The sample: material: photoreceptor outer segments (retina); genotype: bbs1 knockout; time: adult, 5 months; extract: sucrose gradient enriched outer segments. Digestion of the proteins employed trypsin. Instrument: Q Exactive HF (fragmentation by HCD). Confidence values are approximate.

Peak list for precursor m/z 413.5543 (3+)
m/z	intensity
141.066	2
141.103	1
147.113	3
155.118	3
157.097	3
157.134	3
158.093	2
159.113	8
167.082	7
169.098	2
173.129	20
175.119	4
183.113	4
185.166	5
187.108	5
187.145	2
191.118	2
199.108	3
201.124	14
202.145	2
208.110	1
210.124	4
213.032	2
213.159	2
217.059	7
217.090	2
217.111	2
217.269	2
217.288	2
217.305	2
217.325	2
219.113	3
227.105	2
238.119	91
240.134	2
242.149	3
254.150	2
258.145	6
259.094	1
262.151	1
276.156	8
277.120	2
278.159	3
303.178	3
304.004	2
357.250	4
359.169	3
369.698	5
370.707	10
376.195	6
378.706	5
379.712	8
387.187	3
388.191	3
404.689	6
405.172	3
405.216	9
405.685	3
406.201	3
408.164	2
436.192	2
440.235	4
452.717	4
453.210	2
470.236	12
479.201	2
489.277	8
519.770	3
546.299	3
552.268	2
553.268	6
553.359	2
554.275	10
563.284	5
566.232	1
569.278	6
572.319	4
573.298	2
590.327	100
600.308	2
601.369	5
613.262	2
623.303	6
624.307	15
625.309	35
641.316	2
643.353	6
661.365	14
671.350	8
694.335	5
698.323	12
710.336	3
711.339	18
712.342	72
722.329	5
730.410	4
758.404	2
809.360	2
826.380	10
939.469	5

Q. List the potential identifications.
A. LSVLQEEHQR, 0.99

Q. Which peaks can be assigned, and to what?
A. a2 at 173.129, b2 at 201.124, y5 at 698.323, y7(2+) at 470.236, y9-H2O(2+) at 554.275, y6 at 826.380, y4 at 569.278, y6-H2O(2+) at 404.689, y9(2+) at 563.284, y7 at 939.469, y1 at 175.119, b2-H2O at 183.113, y3 at 440.235, y2 at 303.178, y8(2+) at 519.770, y6-NH3 at 809.360, y1-NH3 at 158.093

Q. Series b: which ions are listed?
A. b2.

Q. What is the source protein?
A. Sarcolemma associated protein b isoform X1 (slmapb, A0A8M2B8Z6), residues 278 to 287.

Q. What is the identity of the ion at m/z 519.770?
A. m/z 519.770 corresponds to y8(2+), i.e. the last 8 residues (VLQEEHQR), charge 2+.

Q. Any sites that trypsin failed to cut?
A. No site was missed.